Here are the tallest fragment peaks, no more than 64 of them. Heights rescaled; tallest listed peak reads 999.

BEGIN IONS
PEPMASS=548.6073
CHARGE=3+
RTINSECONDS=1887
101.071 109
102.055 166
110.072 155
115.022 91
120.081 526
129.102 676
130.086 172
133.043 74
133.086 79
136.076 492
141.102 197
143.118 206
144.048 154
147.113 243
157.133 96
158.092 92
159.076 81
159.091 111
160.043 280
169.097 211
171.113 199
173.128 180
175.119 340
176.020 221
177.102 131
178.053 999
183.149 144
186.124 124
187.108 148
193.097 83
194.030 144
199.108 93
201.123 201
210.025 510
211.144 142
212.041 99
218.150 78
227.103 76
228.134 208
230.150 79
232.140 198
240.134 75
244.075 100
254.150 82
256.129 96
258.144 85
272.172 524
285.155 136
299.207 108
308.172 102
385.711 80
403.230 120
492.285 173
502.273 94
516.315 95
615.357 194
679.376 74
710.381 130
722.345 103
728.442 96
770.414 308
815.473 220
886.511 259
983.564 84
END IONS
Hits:
1. VAHLDADAGDYINAAK (0.99)
Mods: none
Molecular formula: C71H110N20O25
Explained intensity: 24%
Bond coverage: 8 of 15
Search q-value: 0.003
Precursor neutral mass: 1642.800 Da
Fragment annotation: 129.10 y1-H2O; 136.08 immonium Y; 147.11 y1; 143.12 a2; 201.12 y2-NH3; 171.11 b2; 130.09 y1-NH3; 110.07 immonium H; 403.23 y4; 722.35 b7; 308.17 b3; 516.32 y5; 218.15 y2; 679.38 y6
Likely also present: LPASLLQAQR [z=2] - 175.12 y1; 211.14 b2; 502.27 y4; 615.36 y5; 728.44 y6; 815.47 y7; 886.51 y8; 983.56 y9

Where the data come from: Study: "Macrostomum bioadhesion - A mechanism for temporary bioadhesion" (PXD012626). Origin (species): Macrostomum lignano. The sample: strain: DV1; material: adhesive footprints. The digestion used trypsin. Instrument = Q Exactive; fragmentation = HCD.